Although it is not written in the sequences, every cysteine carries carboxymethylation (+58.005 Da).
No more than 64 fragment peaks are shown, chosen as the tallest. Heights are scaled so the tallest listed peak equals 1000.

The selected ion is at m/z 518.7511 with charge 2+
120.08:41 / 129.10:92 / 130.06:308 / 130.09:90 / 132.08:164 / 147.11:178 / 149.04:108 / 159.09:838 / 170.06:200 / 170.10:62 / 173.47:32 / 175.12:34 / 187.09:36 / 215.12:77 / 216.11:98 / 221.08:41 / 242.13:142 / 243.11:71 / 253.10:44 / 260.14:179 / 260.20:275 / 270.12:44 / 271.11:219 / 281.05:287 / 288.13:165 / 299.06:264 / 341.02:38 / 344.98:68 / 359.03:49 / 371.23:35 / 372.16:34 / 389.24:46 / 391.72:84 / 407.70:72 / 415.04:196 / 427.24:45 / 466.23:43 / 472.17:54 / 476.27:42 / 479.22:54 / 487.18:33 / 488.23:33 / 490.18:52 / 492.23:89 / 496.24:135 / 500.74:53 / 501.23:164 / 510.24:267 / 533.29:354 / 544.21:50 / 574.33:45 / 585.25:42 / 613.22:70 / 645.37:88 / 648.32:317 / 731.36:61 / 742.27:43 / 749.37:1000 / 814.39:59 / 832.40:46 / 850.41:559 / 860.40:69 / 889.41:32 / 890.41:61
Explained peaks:
y1-H2O	129.10
y1-NH3	130.09
y1	147.11
immonium W	159.09
a2	260.14
y2	260.20
b2-H2O	270.12
b2	288.13
y3-H2O	371.23
y3	389.24
y4	476.27
prec-NH3^2	510.24
y5	533.29
y6	648.32
y7-H2O	731.36
y7	749.37
y8-H2O	832.40
y8	850.41
Top candidate: WTTDGSEIK
Assignment confidence: very strong
Other possibilities: none in contention
Calculated monoisotopic mass: 1035.4873 Da | Precursor error: +0.3 ppm | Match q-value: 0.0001 | Neutral mass: 1035.488 Da

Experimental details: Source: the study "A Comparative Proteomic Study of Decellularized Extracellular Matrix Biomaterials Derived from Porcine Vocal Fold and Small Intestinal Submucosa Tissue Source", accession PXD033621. The sample was taken from Sus scrofa. The sample: material: vocal fold; treatment: decellularized. The proteins had been digested by trypsin. Mass spectrometer: Orbitrap Fusion.